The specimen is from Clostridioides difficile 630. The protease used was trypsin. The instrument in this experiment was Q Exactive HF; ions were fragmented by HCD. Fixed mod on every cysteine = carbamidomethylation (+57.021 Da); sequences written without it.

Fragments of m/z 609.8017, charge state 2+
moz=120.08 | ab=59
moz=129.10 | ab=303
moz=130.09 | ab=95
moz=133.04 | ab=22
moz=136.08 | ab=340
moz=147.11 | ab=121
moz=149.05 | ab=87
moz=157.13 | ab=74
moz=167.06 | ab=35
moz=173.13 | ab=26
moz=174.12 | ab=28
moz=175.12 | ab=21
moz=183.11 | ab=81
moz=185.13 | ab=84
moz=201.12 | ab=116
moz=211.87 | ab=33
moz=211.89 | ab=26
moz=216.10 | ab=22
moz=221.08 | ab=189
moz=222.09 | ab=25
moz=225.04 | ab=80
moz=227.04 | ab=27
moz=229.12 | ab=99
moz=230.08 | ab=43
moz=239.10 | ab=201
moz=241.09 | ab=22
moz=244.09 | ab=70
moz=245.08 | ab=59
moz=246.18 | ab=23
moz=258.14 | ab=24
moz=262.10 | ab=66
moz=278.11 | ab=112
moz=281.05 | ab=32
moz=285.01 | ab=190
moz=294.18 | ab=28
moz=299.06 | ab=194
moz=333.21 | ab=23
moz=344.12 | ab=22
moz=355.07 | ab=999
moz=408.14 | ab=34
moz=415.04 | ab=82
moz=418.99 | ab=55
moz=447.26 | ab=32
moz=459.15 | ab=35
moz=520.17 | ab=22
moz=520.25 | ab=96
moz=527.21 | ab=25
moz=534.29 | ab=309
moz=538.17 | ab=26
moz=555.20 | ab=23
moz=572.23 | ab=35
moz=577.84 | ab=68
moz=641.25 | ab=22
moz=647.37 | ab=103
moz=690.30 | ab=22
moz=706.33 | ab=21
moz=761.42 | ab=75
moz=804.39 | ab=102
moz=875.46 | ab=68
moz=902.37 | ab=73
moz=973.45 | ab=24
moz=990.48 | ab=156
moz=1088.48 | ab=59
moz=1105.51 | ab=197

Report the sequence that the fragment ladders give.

Precursor record: m/z 609.8017 | charge 2+ | neutral mass 1217.589 Da.

The y ions, taken from the C-terminus, build up from water plus a proton (19.018):
y1 147.11: +128.09 = K
y2 246.18: +99.07 = V
y3 333.21: +87.03 = S
y4 447.26: +114.05 = N
y5 534.29: +87.03 = S
y6 647.37: +113.08 = L/I
y7 761.42: +114.05 = N
y8 875.46: +114.04 = N
y9 990.48: +115.02 = D
y10 1105.51: +115.03 = D
From the last y ion to the intact peptide (MH+): 113.09 = L/I

b ladder, starting at 1.007 for a proton, read from the N-terminus:
b2 229.12: +228.11 = possibly D + L/I, or E + V, or M + P (order not shown)
b(n) 572.23: +343.11 = an unassigned stretch

The matched sequence, IDDNNISNSVK, has a theoretical mass of 1217.589 Da. The ladders do not distinguish L from I.

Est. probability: 0.99
Assignments: 147.11 y1, 246.18 y2, 333.21 y3, 447.26 y4, 534.29 y5, 647.37 y6, 761.42 y7, 875.46 y8, 990.48 y9, 1105.51 y10, 229.12 b2, 572.23 b5, 129.10 y1-H2O, 130.09 y1-NH3, 973.45 y9-NH3, 1088.48 y10-NH3, 201.12 a2, 344.12 int(DNN), 459.15 int(DDNN)